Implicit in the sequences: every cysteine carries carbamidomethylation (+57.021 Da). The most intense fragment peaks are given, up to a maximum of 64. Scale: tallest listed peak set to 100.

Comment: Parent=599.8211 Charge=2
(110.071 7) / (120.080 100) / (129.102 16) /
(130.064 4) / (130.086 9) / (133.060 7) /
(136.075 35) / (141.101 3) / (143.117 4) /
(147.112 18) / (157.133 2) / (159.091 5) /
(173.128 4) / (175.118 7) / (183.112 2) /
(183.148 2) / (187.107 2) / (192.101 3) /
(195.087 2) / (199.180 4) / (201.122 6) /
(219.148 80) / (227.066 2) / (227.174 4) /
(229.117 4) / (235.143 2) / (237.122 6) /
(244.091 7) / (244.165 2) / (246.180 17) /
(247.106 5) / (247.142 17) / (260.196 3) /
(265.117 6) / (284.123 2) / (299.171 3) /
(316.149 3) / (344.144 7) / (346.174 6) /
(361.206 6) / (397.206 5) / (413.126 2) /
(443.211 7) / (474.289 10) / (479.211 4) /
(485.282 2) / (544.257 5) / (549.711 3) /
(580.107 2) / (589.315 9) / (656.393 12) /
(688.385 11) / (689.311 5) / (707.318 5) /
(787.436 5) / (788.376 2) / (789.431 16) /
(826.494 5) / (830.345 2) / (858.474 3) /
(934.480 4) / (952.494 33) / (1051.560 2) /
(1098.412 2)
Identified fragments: y1 +K 147.112, y2 +V 246.180, y3 +D 361.206, y4 +L 474.289, y5 +D 589.315, y6 +V 688.385, y7 +T 789.431, y8 +Y 952.494, y9 +V 1051.560, b2 +FV 247.142, y1-H2O 129.102, y1-NH3 130.086, y8-H2O 934.480, a2 219.148, internal TV-CO 173.128, internal TV-H2O 183.112, internal TV 201.122, internal DL 229.117, internal YT-CO 237.122, internal YT-H2O 247.106, internal YT 265.117, internal TVD 316.149, internal DLD 344.144, internal VDLD 443.211, internal YTVD 479.211, Imm-F 120.080, Imm-Y 136.075
Likeliest peptide: FVYTVDLDVK 99%
Molecular formula: C57H87N11O17
Calculated monoisotopic mass: 1197.6281 Da
Precursor error: -0.4 ppm
Bonds covered: 9 of 9

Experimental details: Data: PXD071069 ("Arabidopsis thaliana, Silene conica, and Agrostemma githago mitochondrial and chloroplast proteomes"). The sample: organism: Arabidopsis thaliana; strain: Col-0; material: purified chloroplasts from rosette leaves; time: about 9 weeks after sowing; medium: potting mix, short day (10 h light); extract: PreOmics iST lysis, S-trap tryptic digest. Enzymatic digestion was performed using trypsin. Fragmentation was carried out by HCD, with Q Exactive HF as the instrument.